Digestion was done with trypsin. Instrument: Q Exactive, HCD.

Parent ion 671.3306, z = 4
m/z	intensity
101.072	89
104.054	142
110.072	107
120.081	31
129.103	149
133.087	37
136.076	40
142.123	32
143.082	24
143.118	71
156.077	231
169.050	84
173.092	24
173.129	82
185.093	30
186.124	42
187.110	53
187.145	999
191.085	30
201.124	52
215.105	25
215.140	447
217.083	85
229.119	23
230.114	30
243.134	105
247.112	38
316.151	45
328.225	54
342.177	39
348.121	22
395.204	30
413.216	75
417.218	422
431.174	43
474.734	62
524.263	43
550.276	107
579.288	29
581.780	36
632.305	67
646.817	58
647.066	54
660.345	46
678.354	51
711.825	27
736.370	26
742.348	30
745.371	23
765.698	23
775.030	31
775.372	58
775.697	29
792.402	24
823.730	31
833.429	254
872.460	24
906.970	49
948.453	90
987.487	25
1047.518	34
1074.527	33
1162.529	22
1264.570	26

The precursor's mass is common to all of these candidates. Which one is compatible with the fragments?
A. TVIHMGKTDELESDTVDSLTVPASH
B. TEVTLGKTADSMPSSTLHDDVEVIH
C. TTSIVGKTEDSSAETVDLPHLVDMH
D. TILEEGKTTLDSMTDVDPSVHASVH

D
Matching the b and y ions to the spectrum gives 2 for A, 1 for B, 1 for C and 15 for D.

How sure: 0.99
Fragment assignments:
104.054 imm. M
110.072 imm. H
156.077 y1
185.093 internal PS
186.124 internal GK
187.110 internal SV
187.145 a2
201.124 internal LD-CO
215.105 internal DV
215.140 b2
217.083 internal TD
229.119 internal LD
243.134 internal LE
316.151 internal LDS
328.225 b3
342.177 y3
348.121 internal MTD
395.204 y4-H2O
413.216 y4
417.218 y8^2
474.734 y9^2
524.263 y10^2
550.276 y5
579.288 internal PSVHAS
581.780 y11^2
632.305 y12^2
736.370 y7
833.429 y8
948.453 y9
1047.518 y10